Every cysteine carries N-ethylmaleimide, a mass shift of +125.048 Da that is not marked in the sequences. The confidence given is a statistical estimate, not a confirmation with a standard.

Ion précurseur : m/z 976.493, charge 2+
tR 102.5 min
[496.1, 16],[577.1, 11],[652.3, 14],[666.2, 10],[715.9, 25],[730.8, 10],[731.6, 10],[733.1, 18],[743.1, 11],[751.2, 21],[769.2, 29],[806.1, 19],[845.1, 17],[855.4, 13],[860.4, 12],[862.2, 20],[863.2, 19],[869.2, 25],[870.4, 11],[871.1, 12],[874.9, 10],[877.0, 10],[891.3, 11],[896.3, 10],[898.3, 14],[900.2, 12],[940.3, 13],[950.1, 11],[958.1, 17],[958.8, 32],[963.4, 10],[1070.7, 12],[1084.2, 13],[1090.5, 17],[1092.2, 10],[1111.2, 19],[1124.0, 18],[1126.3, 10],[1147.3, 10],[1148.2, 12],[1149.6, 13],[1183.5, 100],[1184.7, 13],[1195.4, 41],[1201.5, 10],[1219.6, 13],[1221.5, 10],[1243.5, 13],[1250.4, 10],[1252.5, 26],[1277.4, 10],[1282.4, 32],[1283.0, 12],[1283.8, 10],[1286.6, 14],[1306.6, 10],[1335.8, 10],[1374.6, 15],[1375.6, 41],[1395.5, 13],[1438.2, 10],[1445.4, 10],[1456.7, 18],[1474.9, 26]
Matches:
1. TLVGGEIVGYTEMLNEAR (confidence 0.90)
Formula: C84H138N22O29S | Matched intensity: 31% | Backbone bonds with an ion: 8 of 17 | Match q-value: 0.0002 | Measured neutral mass: 1950.971 Da | Residues the ladder does not order: T1-L2, V3-E6, M13-R18
Labelled peaks: 652.3 (b(7)-H2O), 733.1 (y(6)), 751.2 (b(8)-H2O), 769.2 (b(8)), 862.2 (y(7)), 869.2 (y(16)++), 963.4 (y(8)), 1090.5 (b(11)), 1126.3 (y(9)), 1183.5 (y(10)), 1201.5 (b(12)-H2O), 1219.6 (b(12)), 1282.4 (y(11)), 1395.5 (y(12))

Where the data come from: Proteolysis: trypsin. Precursors were fragmented using CID; instrument: Orbitrap Fusion Lumos. Fragments were measured at unit resolution, so match them within 0.5 m/z.